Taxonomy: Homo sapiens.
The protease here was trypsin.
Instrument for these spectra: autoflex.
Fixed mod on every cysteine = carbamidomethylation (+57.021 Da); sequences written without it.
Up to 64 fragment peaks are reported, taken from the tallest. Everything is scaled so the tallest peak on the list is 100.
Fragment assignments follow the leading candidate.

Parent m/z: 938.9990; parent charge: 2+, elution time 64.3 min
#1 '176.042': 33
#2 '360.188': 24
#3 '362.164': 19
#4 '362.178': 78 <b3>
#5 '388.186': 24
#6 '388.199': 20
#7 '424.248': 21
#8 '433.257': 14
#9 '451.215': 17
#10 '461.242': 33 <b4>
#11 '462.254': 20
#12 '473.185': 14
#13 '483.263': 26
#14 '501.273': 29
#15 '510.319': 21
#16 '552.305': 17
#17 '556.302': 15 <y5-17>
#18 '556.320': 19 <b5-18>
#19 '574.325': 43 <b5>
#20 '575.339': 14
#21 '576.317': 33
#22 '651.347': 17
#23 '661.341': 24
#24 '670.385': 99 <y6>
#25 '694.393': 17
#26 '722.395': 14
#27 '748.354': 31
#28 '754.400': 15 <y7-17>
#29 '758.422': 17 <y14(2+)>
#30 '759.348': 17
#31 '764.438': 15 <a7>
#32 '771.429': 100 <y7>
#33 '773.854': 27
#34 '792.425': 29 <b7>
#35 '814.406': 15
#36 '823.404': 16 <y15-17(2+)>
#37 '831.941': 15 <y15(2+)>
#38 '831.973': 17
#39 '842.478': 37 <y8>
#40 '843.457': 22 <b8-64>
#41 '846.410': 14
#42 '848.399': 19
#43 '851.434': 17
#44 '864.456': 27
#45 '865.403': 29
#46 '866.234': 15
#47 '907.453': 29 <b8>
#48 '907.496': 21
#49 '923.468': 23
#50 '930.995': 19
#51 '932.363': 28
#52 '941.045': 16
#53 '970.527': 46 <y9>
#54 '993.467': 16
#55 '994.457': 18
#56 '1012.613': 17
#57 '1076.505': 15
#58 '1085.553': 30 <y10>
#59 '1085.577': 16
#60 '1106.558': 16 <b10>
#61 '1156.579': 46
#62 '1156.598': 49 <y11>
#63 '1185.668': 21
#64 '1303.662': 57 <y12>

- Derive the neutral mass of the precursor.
  1875.983 Da; that is (m/z − 1.00728) times 2.

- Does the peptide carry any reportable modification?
  Yes. To be listed: oxidation on M3.

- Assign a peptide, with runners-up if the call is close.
  TIM(+15.99)VLFADQATPTSPIR [0.99]

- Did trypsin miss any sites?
  Missed cleavages: none.

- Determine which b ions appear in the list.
  b3, b4, b5, b7, b8 and b10.